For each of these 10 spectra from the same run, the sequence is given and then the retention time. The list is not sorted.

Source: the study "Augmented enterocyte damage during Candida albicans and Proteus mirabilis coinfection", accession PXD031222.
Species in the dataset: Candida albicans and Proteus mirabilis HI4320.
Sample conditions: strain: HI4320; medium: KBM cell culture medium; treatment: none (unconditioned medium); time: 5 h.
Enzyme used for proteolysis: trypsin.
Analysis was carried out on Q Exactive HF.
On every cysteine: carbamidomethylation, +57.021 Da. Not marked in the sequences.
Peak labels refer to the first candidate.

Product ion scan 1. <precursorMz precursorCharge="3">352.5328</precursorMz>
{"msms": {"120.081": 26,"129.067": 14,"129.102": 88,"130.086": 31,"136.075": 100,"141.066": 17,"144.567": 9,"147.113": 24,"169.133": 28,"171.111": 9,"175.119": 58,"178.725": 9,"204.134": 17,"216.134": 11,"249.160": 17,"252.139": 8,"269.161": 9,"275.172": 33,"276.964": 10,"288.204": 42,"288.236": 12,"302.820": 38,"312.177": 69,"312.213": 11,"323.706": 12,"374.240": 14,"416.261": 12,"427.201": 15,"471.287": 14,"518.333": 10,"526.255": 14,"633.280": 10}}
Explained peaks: 129.102: y1-H2O, 130.086: y1-NH3, 147.113: y1, 204.134: y2, 216.134: b2, 269.161: b3-H2O, 275.172: y3, 374.240: y4, 471.287: y5
Peptide: SKAPNSPVAGK
Posterior probability: 0.99
Other candidates: none close
Retention time: 16.2 min

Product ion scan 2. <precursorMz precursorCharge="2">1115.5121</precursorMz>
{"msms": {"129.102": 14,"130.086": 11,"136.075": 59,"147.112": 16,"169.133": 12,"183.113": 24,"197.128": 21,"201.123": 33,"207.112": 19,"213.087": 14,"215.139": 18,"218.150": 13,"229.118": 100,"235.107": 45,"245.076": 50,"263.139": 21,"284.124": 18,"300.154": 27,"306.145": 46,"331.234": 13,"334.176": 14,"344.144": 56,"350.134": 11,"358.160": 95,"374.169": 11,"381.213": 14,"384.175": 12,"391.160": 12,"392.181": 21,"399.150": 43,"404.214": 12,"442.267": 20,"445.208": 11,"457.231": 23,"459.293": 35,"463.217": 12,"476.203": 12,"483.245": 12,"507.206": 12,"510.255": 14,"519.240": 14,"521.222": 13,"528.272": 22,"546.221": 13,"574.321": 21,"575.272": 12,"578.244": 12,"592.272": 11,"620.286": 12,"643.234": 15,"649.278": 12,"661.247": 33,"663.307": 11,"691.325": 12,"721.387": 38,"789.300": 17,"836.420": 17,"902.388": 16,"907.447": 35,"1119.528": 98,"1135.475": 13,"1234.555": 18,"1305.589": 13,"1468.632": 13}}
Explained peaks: 129.102: y1-H2O, 130.086: y1-NH3, 136.075: imm. Y, 147.112: y1, 201.123: a2, 207.112: internal-YA-CO, 213.087: internal-DP, 218.150: y2, 229.118: b2, 235.107: internal-YA, 245.076: internal-DE, 263.139: internal-VY, 284.124: internal-ADP, 306.145: internal-YAA, 331.234: y3, 334.176: internal-VYA, 344.144: internal-DEV, 350.134: internal-YAD, 358.160: b3, 374.169: internal-EVY-H2O, 391.160: internal-FDQ, 392.181: internal-EVY, 399.150: internal-ADPD, 442.267: y4-NH3, 457.231: b4, 459.293: y4, 463.217: internal-EVYA, 507.206: internal-DEVY, 546.221: internal-PDADF, 574.321: y5, 620.286: b5, 661.247: internal-PDADFD, 691.325: b6, 721.387: y6, 836.420: y7, 907.447: y8, 1119.528: y10, 1234.555: y11, 1305.589: y12, 1468.632: y13
Peptide: LDEVYAAYADPDADFDQLAK
Posterior probability: 0.99
Other candidates: none close
Retention time: 146.9 min

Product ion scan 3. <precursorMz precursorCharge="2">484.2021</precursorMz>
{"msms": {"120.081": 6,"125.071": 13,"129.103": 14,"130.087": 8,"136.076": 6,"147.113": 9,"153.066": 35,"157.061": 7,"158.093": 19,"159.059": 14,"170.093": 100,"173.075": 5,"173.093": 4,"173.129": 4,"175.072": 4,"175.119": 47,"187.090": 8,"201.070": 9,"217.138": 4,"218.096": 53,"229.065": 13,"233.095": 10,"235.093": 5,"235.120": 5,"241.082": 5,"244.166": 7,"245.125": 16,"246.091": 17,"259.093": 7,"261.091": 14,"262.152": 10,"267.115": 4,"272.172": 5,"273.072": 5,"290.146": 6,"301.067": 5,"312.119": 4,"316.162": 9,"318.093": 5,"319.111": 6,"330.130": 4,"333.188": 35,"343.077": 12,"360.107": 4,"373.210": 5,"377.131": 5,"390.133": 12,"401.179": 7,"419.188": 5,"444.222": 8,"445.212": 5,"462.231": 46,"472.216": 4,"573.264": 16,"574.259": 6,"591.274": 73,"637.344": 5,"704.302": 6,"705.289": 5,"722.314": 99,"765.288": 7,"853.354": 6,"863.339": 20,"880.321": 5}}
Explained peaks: 158.093: y1-NH3, 175.119: y1, 218.096: a2, 229.065: b2-NH3, 233.095: internal-ME-CO, 241.082: internal-EE-H2O, 245.125: y2-NH3, 246.091: b2, 259.093: internal-EE, 261.091: internal-ME, 262.152: y2, 312.119: internal-EEA-H2O, 316.162: y3-NH3, 330.130: internal-EEA, 333.188: y3, 360.107: b3-NH3, 377.131: b3, 390.133: internal-MEE, 444.222: y4-H2O, 462.231: y4, 573.264: y5-H2O, 591.274: y5, 704.302: y6-H2O, 705.289: y6-NH3, 722.314: y6, 853.354: y7
Peptide: NMMEEASR
Posterior probability: 0.99
Other candidates: none close
Retention time: 20.4 min

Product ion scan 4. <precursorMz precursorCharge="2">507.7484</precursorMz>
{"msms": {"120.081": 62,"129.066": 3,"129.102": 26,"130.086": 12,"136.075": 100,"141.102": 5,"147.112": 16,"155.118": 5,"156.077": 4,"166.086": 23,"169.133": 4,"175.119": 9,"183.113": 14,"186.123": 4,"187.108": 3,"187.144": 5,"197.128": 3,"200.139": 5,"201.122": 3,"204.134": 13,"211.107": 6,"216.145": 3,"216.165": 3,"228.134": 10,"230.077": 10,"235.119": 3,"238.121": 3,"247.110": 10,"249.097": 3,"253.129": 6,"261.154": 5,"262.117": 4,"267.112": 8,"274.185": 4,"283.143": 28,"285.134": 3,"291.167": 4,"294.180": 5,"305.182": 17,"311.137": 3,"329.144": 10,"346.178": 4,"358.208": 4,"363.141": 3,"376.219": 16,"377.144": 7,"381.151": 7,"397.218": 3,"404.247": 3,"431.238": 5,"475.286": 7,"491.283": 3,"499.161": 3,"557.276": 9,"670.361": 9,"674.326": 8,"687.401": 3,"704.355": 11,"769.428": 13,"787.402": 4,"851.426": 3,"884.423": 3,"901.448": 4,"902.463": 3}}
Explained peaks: 120.081: imm. F, 129.102: y1-H2O, 130.086: y1-NH3, 136.075: imm. Y, 147.112: y1, 186.123: y2-H2O, 187.108: y2-NH3, 204.134: y2, 230.077: internal-ND, 262.117: internal-FN, 283.143: a2, 305.182: y3, 311.137: b2, 329.144: internal-NDV, 358.208: y4-H2O, 376.219: y4, 377.144: internal-FND, 475.286: y5, 704.355: y7, 851.426: y8
Peptide: YFNDVATGK
Posterior probability: 0.99
Other candidates: none close
Another precursor seems to contribute: VM(ox)VLGGGPNR, 2+, precursor 508.27. Ions: 175.119: y1, 247.110: b2, 346.178: b3, 557.276: y6, 670.361: y7, 769.428: y8
Retention time: 27.3 min

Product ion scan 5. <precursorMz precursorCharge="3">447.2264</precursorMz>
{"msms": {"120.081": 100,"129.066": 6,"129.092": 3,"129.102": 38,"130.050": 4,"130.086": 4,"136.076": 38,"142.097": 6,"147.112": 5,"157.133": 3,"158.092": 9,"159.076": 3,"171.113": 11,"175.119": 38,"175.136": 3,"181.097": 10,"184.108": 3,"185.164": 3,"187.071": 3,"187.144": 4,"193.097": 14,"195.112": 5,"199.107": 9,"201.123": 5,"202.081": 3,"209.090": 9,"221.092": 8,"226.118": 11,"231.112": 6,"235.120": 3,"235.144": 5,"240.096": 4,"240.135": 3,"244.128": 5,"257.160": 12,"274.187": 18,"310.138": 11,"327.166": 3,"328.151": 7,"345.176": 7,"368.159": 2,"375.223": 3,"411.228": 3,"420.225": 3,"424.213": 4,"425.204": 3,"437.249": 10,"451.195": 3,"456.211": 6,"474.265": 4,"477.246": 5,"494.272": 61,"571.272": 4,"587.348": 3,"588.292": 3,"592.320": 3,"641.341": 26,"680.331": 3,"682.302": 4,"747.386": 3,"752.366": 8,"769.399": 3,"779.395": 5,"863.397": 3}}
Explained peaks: 120.081: imm. F, 136.076: imm. Y, 158.092: y1-NH3, 171.113: internal-PT-CO, 175.119: y1, 181.097: internal-PT-H2O, 193.097: internal-GY-CO, 199.107: internal-PT, 221.092: internal-GY, 226.118: b2-H2O, 244.128: b2, 257.160: y2-NH3, 274.187: y2, 310.138: internal-PTE-H2O, 328.151: internal-PTE, 368.159: internal-FGY, 420.225: y3-NH3, 425.204: b4-NH3, 437.249: y3, 456.211: internal-PTEQ, 477.246: y4-NH3, 494.272: y4, 571.272: b5, 641.341: y5, 682.302: b6-NH3, 752.366: y6-NH3, 769.399: y6
Peptide: DKPTEQFGYVR
Posterior probability: 0.90
Other candidates: none close
Retention time: 32.6 min

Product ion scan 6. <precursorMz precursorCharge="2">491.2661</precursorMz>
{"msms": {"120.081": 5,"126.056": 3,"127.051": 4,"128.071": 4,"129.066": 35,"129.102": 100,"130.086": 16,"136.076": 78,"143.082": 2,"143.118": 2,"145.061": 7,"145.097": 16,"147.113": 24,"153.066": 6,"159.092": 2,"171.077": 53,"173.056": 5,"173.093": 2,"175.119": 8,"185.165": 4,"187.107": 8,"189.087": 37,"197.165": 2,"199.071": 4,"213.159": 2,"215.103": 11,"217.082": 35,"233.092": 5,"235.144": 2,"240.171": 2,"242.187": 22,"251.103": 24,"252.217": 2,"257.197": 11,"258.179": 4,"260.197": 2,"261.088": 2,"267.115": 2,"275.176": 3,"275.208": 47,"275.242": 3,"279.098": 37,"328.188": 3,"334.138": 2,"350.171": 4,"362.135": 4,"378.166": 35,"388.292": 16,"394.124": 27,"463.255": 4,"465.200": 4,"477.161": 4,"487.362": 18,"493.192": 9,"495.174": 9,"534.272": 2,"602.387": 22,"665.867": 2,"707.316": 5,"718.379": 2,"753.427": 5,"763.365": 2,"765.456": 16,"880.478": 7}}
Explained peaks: 129.102: y1-H2O, 130.086: y1-NH3, 136.076: imm. Y, 147.113: y1, 185.165: internal-VI-CO, 187.107: internal-DV-CO, 189.087: a2, 199.071: b2-H2O, 213.159: internal-VI, 215.103: internal-DV, 217.082: b2, 242.187: internal-IK, 251.103: internal-DY-CO, 257.197: y2-H2O, 258.179: y2-NH3, 275.208: y2, 279.098: internal-DY, 328.188: internal-DVI, 362.135: b3-H2O, 378.166: internal-YDV, 388.292: y3, 394.124: internal-DYD, 477.161: b4-H2O, 487.362: y4, 493.192: internal-DYDV, 495.174: b4, 602.387: y5, 765.456: y6, 880.478: y7
Peptide: TDYDVIKK
Posterior probability: 0.99
Other candidates: none close
Retention time: 21.9 min

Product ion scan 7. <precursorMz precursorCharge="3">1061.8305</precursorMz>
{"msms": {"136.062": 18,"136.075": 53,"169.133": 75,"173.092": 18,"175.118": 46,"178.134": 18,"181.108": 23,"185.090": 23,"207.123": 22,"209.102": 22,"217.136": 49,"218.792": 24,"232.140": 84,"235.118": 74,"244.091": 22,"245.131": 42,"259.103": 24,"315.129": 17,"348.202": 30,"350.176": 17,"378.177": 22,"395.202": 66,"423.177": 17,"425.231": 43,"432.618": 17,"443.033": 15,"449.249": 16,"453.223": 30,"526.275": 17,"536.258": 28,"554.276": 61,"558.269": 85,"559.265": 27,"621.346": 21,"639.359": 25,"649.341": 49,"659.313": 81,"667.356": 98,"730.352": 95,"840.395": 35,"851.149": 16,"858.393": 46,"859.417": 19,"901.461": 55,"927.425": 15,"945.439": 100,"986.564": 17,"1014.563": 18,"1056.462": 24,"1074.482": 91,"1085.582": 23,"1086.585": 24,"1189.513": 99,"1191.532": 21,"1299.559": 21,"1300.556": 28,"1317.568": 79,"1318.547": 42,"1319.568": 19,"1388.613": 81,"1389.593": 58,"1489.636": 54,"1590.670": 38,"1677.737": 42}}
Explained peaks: 136.075: imm. Y, 173.092: internal-TA, 175.118: y1, 181.108: internal-AH-CO, 207.123: internal-PH-CO, 209.102: internal-AH, 217.136: a2, 232.140: y2, 235.118: internal-PH, 244.091: internal-QD, 245.131: b2, 259.103: internal-SGN, 315.129: internal-AQD, 348.202: internal-LPH, 378.177: y3-NH3, 395.202: y3, 425.231: a4, 449.249: internal-HTLP, 453.223: b4, 536.258: b5-H2O, 554.276: b5, 558.269: y4, 639.359: a6, 649.341: b6-H2O, 659.313: y5, 667.356: b6, 730.352: y6, 840.395: y7-H2O, 858.393: y7, 901.461: b8, 927.425: y8-H2O, 945.439: y8, 986.564: a9, 1014.563: b9, 1056.462: y9-H2O, 1074.482: y9, 1085.582: b10, 1086.585: b10 isotope, 1189.513: y10, 1299.559: y11-H2O, 1300.556: y11-NH3, 1317.568: y11, 1388.613: y12, 1489.636: y13, 1677.737: y15
Peptide: LMAHTLPHIASGNYSTTAQDESQATYYGR
Posterior probability: 0.99
Other candidates: none close
Retention time: 78.7 min

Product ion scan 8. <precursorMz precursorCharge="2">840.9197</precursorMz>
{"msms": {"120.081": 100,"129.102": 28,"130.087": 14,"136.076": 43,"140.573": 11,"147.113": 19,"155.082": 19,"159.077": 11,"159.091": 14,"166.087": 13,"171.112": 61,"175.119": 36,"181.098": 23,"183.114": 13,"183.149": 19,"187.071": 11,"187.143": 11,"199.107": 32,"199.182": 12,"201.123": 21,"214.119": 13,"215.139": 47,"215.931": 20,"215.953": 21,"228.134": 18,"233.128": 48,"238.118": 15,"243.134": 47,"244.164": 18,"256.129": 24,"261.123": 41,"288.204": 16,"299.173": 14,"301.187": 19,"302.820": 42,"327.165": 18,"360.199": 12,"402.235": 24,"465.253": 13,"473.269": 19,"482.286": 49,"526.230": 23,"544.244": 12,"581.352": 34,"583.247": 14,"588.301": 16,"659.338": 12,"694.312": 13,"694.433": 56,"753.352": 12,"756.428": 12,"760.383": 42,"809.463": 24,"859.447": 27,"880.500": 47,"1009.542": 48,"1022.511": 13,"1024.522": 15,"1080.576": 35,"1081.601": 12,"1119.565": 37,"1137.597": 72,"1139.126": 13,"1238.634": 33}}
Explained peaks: 120.081: imm. F, 175.119: y1, 238.118: internal-PTG-H2O, 256.129: internal-PTG, 288.204: y2, 327.165: internal-PTGA, 465.253: y4-NH3, 482.286: y4, 526.230: b5-H2O, 544.244: b5, 581.352: y5, 583.247: b6-H2O, 659.338: y13-H2O++, 694.433: y6, 809.463: y7, 880.500: y8, 1009.542: y9, 1080.576: y10, 1137.597: y11, 1238.634: y12
Peptide: (pyro)-QSFPTGAEADLVGHLR
Posterior probability: 0.95
Other candidates: none close
Another precursor seems to contribute: IELSSAQQTDVNLPYVTADATGPK, 3+, precursor 840.09. Ions: 147.113: y1, 243.134: b2, 244.164: y2, 301.187: y3, 402.235: y4, 473.269: y5, 588.301: y6, 760.383: y8, 859.447: y9, 1022.511: y10, 1119.565: y11
Retention time: 137.6 min

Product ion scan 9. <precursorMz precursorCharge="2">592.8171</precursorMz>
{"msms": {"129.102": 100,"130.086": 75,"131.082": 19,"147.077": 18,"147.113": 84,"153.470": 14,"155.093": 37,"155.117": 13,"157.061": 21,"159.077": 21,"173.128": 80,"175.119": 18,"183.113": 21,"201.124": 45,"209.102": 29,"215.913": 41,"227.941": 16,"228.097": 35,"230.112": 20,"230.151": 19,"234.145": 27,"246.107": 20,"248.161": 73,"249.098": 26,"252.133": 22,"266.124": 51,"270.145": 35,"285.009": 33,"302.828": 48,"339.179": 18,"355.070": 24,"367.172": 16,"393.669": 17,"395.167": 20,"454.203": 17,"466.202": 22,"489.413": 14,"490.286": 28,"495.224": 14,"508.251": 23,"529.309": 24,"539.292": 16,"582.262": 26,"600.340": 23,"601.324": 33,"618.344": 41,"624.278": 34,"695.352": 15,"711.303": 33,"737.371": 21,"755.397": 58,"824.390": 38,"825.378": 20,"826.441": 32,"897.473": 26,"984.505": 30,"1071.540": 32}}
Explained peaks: 129.102: y1-H2O, 130.086: y1-NH3, 131.082: internal-SA-CO, 147.113: y1, 159.077: internal-SA, 173.128: a2, 183.113: b2-H2O, 201.124: b2, 209.102: internal-AH, 228.097: internal-SSA-H2O, 230.112: internal-SAA, 230.151: y2-H2O, 246.107: internal-SSA, 248.161: y2, 266.124: internal-HQ, 270.145: b3-H2O, 367.172: internal-SAAH, 395.167: internal-HQE, 466.202: internal-AHQE, 490.286: y4, 508.251: internal-HQEL, 600.340: y5-H2O, 601.324: y5-NH3, 618.344: y5, 695.352: b7, 755.397: y6, 824.390: b8, 826.441: y7, 897.473: y8, 984.505: y9, 1071.540: y10
Peptide: ISSAAHQELTK
Posterior probability: 0.99
Other candidates: none close
Retention time: 17.8 min

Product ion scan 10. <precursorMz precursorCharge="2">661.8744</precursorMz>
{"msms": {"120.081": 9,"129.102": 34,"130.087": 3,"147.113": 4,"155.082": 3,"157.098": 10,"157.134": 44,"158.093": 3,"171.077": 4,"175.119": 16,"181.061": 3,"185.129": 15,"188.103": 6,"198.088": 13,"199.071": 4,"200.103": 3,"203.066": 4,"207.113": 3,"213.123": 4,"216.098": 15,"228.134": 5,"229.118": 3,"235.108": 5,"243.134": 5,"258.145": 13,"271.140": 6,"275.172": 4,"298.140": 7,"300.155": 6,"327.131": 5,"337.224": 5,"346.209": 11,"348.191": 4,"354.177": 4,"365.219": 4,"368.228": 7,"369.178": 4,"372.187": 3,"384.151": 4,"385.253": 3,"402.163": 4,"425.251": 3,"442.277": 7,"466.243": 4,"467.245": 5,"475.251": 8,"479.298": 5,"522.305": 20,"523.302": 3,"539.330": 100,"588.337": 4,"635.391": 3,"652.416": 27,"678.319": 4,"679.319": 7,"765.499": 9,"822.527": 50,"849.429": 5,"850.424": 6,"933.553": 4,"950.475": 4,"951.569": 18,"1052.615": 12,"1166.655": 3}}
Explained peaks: 129.102: a2, 155.082: internal-PG, 157.098: b2, 158.093: y1-NH3, 175.119: y1, 188.103: internal-NT-CO, 198.088: internal-NT-H2O, 216.098: internal-NT, 271.140: b3, 300.155: internal-EGL, 354.177: b4-H2O, 365.219: internal-LPGP, 368.228: y3-NH3, 372.187: b4, 385.253: y3, 402.163: internal-NTEG, 425.251: y4-NH3, 442.277: y4, 522.305: y5-NH3, 539.330: y5, 635.391: y6-NH3, 652.416: y6, 765.499: y7, 822.527: y8, 933.553: y9-H2O, 951.569: y9, 1052.615: y10, 1166.655: y11
Peptide: GVNTEGLLPGPLR
Posterior probability: 0.99
Other candidates: none close
Retention time: 101.9 min